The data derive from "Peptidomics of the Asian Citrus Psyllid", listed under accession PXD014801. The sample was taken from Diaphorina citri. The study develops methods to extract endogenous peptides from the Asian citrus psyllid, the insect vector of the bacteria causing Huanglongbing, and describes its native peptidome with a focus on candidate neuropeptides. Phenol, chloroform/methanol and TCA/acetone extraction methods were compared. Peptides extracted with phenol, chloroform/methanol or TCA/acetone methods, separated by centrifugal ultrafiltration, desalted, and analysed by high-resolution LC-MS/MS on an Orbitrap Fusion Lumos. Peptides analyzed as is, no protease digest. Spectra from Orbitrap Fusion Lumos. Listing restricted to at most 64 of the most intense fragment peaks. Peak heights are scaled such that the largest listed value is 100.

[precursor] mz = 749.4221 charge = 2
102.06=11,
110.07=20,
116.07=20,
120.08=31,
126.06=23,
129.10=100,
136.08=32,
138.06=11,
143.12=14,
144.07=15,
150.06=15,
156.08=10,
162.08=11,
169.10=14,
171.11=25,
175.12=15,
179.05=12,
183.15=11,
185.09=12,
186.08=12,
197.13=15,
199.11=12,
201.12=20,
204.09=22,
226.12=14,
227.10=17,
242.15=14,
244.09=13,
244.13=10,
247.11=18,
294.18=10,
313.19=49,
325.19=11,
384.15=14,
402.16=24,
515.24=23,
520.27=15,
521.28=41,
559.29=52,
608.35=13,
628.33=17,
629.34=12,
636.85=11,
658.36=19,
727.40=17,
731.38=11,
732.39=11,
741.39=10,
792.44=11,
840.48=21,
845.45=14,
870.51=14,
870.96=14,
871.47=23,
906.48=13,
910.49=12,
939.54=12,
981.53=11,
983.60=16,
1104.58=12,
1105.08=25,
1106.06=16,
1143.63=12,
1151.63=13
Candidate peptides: {"SGDAAIIVLVPSKPM": "confident, 99%"}
Modified residues: none
Formula: C67H116N16O20S
Monoisotopic mass: 1496.8273 Da
Precursor mass error: +1.6 ppm
Identified fragments:
- y1, 150.06
- internal GDA, 244.09
- y2, 247.11
- internal PSK, 313.19
- b5-H2O, 384.15
- b5, 402.16
- b6, 515.24
- y5, 559.29
- b7, 628.33
- y6, 658.36
- b8, 727.40
- b9, 840.48
- y8, 870.51
- b10, 939.54
- y9, 983.60